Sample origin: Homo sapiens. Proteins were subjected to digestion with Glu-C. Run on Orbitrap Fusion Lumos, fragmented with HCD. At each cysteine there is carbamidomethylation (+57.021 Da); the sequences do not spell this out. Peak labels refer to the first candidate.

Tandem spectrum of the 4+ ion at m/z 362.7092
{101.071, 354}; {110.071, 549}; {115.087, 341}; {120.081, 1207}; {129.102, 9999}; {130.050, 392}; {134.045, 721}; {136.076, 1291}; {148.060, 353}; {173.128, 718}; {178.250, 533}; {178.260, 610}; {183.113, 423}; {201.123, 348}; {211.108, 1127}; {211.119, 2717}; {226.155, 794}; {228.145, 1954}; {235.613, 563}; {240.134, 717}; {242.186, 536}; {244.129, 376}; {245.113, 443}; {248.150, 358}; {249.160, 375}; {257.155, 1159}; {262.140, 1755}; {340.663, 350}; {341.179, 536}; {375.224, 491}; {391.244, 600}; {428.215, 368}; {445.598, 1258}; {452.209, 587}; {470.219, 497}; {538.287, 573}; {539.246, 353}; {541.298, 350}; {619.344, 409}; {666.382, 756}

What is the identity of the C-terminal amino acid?
That is aspartate (D).

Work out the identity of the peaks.
134.045 = y1, 262.140 = y2, 375.224 = y3, 538.287 = y4, 666.382 = y5, 619.344 = y10^2+, 541.298 = b5, 244.129 = y2-H2O, 245.113 = y2-NH3, 101.071 = Imm-Q, 136.076 = Imm-Y

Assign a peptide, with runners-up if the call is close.
IPKDSLQKYLKD, secure, 99%

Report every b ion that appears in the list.
b5.

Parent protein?
Acyl-CoA dehydrogenase family member 10 (ACAD10, Q6JQN1), residues 265 to 276.

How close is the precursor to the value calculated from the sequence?
Calculated m/z: 362.7093; error: -0.4 ppm.

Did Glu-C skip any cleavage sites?
It has none.